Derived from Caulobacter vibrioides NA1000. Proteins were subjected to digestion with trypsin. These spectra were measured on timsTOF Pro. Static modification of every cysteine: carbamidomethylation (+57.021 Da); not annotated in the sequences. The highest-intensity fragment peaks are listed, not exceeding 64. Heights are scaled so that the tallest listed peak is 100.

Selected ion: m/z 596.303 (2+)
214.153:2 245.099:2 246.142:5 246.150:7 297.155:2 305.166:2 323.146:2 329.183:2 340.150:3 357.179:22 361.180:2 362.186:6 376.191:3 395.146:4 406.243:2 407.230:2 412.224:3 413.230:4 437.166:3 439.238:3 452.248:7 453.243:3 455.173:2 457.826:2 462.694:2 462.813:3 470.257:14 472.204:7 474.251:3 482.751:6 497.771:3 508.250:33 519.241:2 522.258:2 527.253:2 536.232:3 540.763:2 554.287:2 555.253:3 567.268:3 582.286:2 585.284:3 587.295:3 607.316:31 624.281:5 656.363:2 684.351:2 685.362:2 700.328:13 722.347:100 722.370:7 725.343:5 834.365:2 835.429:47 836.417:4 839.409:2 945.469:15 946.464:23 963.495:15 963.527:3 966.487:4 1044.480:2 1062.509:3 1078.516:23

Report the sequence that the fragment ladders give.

Since the precursor at m/z 596.303 has charge 2+, its neutral mass is 1190.591 Da.

From a start of water plus a proton (19.018), the y ions read from the C-terminal end:
y 361.180: +342.162 = perhaps R + W (order unknown)
y 508.250: +147.070 = F
y 607.316: +99.066 = V
y 722.347: +115.031 = D
y 835.429: +113.082 = L/I
y 963.495: +128.066 = Q
y 1078.516: +115.021 = D
End of the y ladder to MH+: 113.08 = L/I

In the b series, reading runs from the N-terminus and begins at a proton (1.007):
b 357.179: +356.172 = an unresolved gap
b 470.257: +113.078 = L/I
b 585.284: +115.027 = D
b 684.351: +99.067 = V
b 946.464: +262.113 = perhaps D + F, or V + Y (order unknown)
Difference between MH+ less water and the last b ion: 227.12 = perhaps A + R, or L/I + N, or Q + V (order unknown)

Joining the ladders at b 946.464 and y 361.180: 115.04 = D

The steps fix LDQLDVFD[227.12 Da], where a mass stands for residues that they leave open. Any L could be I.

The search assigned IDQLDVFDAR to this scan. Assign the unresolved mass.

AR accounts for the 227.12 gap (calc. 227.138).
The whole peptide comes to 1190.593 Da, against 1190.591 measured.

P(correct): 99%
Fragment ions:
- 329.183: a3
- 340.150: b3-NH3
- 357.179: b3
- 361.180: y3
- 452.248: b4-H2O
- 453.243: b4-NH3
- 470.257: b4
- 472.204: internal DQLD
- 508.250: y4
- 567.268: b5-H2O
- 585.284: b5
- 587.295: prec-H2O²⁺
- 607.316: y5
- 656.363: a6
- 684.351: b6
- 722.347: y6
- 835.429: y7
- 945.469: y8-H2O
- 946.464: b8
- 963.495: y8
- 1078.516: y9